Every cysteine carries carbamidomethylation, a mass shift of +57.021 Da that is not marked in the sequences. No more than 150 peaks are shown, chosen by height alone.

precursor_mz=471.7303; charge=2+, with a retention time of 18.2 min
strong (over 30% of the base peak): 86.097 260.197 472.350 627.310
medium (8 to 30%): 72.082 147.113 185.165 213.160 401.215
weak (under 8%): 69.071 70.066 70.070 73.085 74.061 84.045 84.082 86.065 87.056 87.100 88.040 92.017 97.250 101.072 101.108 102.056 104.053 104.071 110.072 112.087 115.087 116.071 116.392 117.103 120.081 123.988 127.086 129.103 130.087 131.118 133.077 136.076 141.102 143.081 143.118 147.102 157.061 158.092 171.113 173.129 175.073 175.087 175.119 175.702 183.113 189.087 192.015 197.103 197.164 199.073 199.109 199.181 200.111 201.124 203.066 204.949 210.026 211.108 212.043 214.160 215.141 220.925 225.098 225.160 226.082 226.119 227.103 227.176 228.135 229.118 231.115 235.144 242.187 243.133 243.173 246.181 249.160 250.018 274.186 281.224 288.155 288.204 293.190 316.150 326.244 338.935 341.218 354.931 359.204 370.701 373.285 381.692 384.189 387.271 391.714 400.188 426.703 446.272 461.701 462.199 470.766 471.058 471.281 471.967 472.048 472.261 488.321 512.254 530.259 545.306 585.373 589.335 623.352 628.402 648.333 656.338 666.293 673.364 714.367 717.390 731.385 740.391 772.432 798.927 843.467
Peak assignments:
175.12,y1
401.22,y3
530.26,y4
627.31,y5
740.39,y6
370.70,y6++
203.07,b2
316.15,b3
158.09,y1-NH3
384.19,y3-NH3
175.07,a2
288.16,a3
70.07,immonium P
84.05,immonium E-H2O
86.10,immonium L/I
88.04,immonium D
102.06,immonium E
112.09,immonium R-NH3
87.10,immonium L/I 13C
Peptide: SDIPEPER
Confidence in the match: 98%
Elemental formula: C39H63N11O16
Theoretical neutral mass: 941.4454 Da
Error: +0.7 ppm
Bond coverage: 5 of 7
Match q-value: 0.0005
Precursor neutral mass: 941.446 Da

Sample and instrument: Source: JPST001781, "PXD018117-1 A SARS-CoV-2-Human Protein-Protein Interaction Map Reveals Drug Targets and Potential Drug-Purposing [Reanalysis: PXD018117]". Enzyme: trypsin. The mass spectrometer was Q Exactive Plus.